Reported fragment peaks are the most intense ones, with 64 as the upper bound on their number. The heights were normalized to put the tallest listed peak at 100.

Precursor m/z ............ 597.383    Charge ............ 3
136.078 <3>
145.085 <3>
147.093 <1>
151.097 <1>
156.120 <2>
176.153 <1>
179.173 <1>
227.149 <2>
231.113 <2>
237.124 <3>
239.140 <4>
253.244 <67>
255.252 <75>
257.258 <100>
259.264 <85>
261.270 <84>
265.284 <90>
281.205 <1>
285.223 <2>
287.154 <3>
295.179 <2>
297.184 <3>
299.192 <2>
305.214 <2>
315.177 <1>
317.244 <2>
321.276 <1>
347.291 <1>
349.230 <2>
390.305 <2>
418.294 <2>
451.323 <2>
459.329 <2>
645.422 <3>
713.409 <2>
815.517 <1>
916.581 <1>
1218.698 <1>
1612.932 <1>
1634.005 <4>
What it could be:
* [+304.2071]-LLNK[+304.2071]FDK[+304.2071] (90%)
Theoretical neutral mass: 1789.1283 Da
Explained intensity: 2%
Cleavages seen: 4 of 6
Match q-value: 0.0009
Order not shown by the fragments: L2-N3, F5-D6
Fragment ions:
136.078 <3> ?
145.085 <3> ?
147.093 <1> ?
151.097 <1> ?
156.120 <2> ?
176.153 <1> ?
179.173 <1> ?
227.149 <2> ?
231.113 <2> ?
237.124 <3> ?
239.140 <4> ?
253.244 <67> ?
255.252 <75> ?
257.258 <100> ?
259.264 <85> ?
261.270 <84> ?
265.284 <90> ?
281.205 <1> ?
285.223 <2> ?
287.154 <3> ?
295.179 <2> ?
297.184 <3> ?
299.192 <2> ?
305.214 <2> cleaved tag
315.177 <1> ?
317.244 <2> ?
321.276 <1> ?
347.291 <1> ?
349.230 <2> ?
390.305 <2> a(1)
418.294 <2> b(1)
451.323 <2> y(1)
459.329 <2> ?
645.422 <3> b(3)
713.409 <2> y(3)
815.517 <1> ?
916.581 <1> ?
1218.698 <1> ?
1612.932 <1> ?
1634.005 <4> ?

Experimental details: Organism: Cricetulus griseus. Experimental condition: run type: fraction series; strain: CHO-K1 GS; material: cells; extract: tryptic peptides, high pH reversed-phase fraction; fraction: fraction 4. The proteins underwent trypsin digestion. What were the spectra measured on? timsTOF Pro.